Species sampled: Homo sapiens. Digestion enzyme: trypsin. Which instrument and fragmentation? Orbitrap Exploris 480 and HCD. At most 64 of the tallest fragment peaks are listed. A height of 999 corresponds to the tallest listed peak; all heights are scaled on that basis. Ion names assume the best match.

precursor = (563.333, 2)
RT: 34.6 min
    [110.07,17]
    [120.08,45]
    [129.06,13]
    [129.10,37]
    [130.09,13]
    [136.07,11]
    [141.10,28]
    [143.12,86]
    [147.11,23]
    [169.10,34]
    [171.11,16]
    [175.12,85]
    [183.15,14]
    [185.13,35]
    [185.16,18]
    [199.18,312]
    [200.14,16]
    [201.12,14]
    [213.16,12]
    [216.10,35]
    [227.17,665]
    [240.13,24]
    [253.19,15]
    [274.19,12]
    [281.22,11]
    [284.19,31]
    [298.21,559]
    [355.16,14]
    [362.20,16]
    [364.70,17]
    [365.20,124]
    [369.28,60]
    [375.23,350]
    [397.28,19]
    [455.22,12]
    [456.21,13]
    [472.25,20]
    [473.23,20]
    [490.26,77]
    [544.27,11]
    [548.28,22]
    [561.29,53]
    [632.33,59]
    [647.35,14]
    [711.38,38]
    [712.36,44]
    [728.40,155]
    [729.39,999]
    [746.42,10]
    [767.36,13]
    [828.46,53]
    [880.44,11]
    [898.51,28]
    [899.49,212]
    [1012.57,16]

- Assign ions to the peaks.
  175.12: y_1+ +R
274.19: y_2+ +V
375.23: y_3+ +T
490.26: y_4+ +N(+0.98)
561.29: y_5+ +A
632.33: y_6+ +A
729.39: y_7+ +P
365.20: y_7++
828.46: y_8+ +V
899.49: y_9+ +A
1012.57: y_10+ +L
227.17: b_2+ +LL
298.21: b_3+ +A
397.28: b_4+ +V
472.25: y_4-H2O+
473.23: y_4-NH3+
544.27: y_5-NH3+
711.38: y_7-H2O+
712.36: y_7-NH3+
199.18: a_2+
369.28: a_4+
141.10: int(PA-CO)
143.12: int(AV-CO)
169.10: int(PA)
171.11: int(AV)
185.13: int(LA)
201.12: int(TV)
240.13: int(PAA)
284.19: int(LAV)
355.16: int(PAAN(+0.98))
456.21: int(PAAN(+0.98)T)

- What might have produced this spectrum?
  LLAVPAAN(+0.98)TVR
Match probability: 99%